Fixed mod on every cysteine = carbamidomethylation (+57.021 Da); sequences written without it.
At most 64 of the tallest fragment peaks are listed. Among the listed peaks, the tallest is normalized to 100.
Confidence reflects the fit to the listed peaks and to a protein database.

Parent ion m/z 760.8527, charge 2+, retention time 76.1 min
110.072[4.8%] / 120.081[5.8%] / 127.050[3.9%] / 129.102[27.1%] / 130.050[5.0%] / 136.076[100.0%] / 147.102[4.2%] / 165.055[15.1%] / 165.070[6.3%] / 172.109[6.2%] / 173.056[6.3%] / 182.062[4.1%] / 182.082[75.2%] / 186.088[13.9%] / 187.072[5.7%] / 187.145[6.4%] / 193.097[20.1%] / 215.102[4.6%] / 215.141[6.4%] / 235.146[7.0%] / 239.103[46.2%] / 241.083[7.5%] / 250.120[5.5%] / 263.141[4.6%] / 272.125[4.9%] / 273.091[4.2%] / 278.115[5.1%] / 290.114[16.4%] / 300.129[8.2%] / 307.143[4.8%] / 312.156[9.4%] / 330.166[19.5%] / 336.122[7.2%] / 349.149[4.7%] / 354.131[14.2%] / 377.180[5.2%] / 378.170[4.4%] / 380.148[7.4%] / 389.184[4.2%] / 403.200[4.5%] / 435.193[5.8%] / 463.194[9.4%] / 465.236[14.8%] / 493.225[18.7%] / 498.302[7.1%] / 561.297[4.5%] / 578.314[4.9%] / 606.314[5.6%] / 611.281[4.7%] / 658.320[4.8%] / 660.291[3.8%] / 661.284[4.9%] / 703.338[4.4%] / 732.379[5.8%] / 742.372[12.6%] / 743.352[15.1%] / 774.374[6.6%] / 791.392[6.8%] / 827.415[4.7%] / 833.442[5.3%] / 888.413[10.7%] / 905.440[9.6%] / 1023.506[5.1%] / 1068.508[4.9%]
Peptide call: LTDYINANYVDGY
Confidence: 99%
PTMs: none
Molecular formula: C69H97N15O24
Mass error: +5.1 ppm
Cleavages seen: 10 of 12
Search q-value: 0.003
From protein: Receptor-type tyrosine-protein phosphatase zeta (PTPRZ1, P23471)
Location: 1779-1791
Protein's organism: Homo sapiens
Order not shown by the fragments: L1-T2, N6-A7
Identified fragments: imm. Y 136.08, y1 182.08, y2 239.10, b3 330.17, b4 493.23, a4 465.24, y3 354.13, internal NA 186.09, b8-17 888.41, b8 905.44, internal NANY 463.19, b3-18 312.16, internal NAN 300.13, internal TDY 380.15, y3-18 336.12, internal YV-28 235.15, b7 791.39, b7-17 774.37, b2 215.14, a2 187.15, internal DG 173.06, y4-18 435.19, b5 606.31, internal NY-28 250.12, internal NYV 377.18, internal NY 278.12, b9 1068.51, internal VDG 272.13, internal ANY 349.15, internal VD 215.10, internal YV 263.14, internal YVD 378.17, b6-17 703.34

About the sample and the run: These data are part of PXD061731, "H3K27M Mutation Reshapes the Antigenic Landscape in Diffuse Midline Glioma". Species sampled: Homo sapiens. Experimental condition: strain: BT245; material: cells; genotype: H3K27M mutant (parental); health: diffuse midline glioma, H3K27-altered; treatment: untreated; medium: tumour stem medium; extract: HLA class I immunoprecipitation (W6/32). Digestion protocol: none (no protease). How were the spectra acquired? On Orbitrap Exploris 480, using HCD.